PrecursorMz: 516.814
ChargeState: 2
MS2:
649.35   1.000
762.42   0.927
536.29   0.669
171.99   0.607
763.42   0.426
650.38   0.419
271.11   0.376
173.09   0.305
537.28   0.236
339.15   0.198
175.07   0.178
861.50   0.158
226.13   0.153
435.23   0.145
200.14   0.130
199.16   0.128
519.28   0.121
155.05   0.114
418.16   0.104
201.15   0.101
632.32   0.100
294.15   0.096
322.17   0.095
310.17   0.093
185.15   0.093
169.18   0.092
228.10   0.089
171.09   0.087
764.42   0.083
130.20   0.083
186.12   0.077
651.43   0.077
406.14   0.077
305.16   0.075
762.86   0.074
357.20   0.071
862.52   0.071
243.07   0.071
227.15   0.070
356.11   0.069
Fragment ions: 155.05 -> b2-17, 171.99 -> b2, 175.07 -> y1, 243.07 -> a3, 271.11 -> b3, 305.16 -> y2-17, 322.17 -> y2, 356.11 -> a4, 418.16 -> y3-17, 435.23 -> y3, 519.28 -> y4-17, 536.29 -> y4, 537.28 -> y4 isotope, 632.32 -> y5-17, 649.35 -> y5, 650.38 -> y5 isotope, 762.42 -> y6, 861.50 -> y7, 862.52 -> y7 isotope
Peptide: GNVLITLFR - confident
Modifications: none; Chemical formula: C48H81N13O12; Calculated mass: 1031.6128 Da; Matched intensity: 68%; Backbone bonds with an ion: 7 of 8; Species: Trichodesmium erythraeum

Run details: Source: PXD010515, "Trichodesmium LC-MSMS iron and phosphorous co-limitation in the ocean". The sample was taken from Trichodesmium erythraeum IMS101. Experimental condition: strain: IMS101. Protease for the digest: trypsin. Analysis was carried out on Orbitrap Fusion. Fragment tolerance: 0.5 m/z.